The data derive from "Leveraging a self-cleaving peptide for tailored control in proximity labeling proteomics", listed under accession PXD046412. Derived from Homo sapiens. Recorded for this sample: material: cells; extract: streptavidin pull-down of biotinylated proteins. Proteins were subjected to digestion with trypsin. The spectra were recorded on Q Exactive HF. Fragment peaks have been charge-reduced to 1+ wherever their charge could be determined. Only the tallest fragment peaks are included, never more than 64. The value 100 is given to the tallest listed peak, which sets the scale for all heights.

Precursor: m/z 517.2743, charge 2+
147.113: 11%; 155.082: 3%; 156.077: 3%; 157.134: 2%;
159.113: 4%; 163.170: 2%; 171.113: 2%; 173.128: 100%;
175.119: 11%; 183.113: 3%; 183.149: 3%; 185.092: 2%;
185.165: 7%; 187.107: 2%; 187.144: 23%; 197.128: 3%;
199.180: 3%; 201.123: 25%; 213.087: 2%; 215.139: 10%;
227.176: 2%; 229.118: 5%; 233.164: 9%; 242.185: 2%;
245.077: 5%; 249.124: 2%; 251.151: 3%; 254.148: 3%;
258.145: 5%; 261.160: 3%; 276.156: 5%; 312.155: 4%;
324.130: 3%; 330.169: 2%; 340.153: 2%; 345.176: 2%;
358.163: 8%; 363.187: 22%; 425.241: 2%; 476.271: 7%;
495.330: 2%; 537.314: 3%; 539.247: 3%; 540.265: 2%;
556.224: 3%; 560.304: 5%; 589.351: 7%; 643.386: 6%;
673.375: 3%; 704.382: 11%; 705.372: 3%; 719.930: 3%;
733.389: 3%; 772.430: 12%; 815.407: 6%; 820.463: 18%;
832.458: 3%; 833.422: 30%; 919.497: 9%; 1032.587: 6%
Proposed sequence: SLEDLLSEK - 99%
PTMs: none
Calculated monoisotopic mass: 1032.5339 Da
Error: +0.1 ppm
Matched intensity: 59%
Bond coverage: 7 of 8
Protein: Microtubule-associated tumor suppressor 1 (MTUS1, Q9ULD2)
Residues: 1083-1091
Taxon: Homo sapiens
Observed mass: 1032.534 Da
Matched peaks: 147.113: y1; 173.128: a2; 183.113: b2-H2O; 199.180: internal LL-CO; 201.123: b2; 227.176: internal LL; 229.118: internal DL; 245.077: internal ED; 258.145: y2-H2O; 276.156: y2; 312.155: b3-H2O; 330.169: b3; 340.153: internal LED-H2O; 345.176: y3-H2O; 358.163: internal LED; 363.187: y3; 476.271: y4; 540.265: b5-H2O; 589.351: y5; 704.382: y6; 815.407: y7-H2O; 833.422: y7